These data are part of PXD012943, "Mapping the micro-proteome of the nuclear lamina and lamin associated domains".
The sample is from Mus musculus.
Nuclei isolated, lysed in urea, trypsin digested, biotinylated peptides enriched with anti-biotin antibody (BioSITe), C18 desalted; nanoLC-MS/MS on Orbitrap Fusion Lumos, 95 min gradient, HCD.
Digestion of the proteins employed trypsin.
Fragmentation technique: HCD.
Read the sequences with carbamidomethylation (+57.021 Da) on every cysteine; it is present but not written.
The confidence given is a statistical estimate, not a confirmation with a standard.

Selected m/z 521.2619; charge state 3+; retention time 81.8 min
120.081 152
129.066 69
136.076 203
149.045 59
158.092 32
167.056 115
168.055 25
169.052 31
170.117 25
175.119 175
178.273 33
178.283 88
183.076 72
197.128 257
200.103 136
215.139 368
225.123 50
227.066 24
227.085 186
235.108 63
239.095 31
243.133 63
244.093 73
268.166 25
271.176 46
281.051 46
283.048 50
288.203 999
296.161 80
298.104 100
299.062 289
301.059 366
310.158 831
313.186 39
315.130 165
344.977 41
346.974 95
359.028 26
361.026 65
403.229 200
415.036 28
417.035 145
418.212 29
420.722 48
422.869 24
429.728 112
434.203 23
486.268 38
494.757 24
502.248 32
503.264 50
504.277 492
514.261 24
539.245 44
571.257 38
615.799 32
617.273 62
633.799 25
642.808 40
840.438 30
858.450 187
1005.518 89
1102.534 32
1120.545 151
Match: EIAQDFK(bio)TDLR - 0.90
Mods: biotinylation on K7; Chemical formula: C68H108N18O22S; Theoretical neutral mass: 1560.7606 Da; Precursor mass error: +2.1 ppm; Bond coverage: 8 of 10; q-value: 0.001
Labelled peaks:
ion	m/z
imm(F)	120.081
y1-NH3	158.092
y1	175.119
internal-AQ	200.103
a2	215.139
b2-H2O	225.123
b2	243.133
internal-QD	244.093
y2-NH3	271.176
y2	288.203
b3-H2O	296.161
internal-IAQ	313.186
internal-AQD	315.130
y3	403.229
y5-H2O++	420.722
y5++	429.728
y4-H2O	486.268
internal-FK(bio)	502.248
y6++	503.264
y4	504.277
b5-H2O	539.245
internal-K(bio)TD	571.257
y8-H2O++	615.799
internal-DFK(bio)	617.273
y5-H2O	840.438
y5	858.450
y6	1005.518
y7-H2O	1102.534
y7	1120.545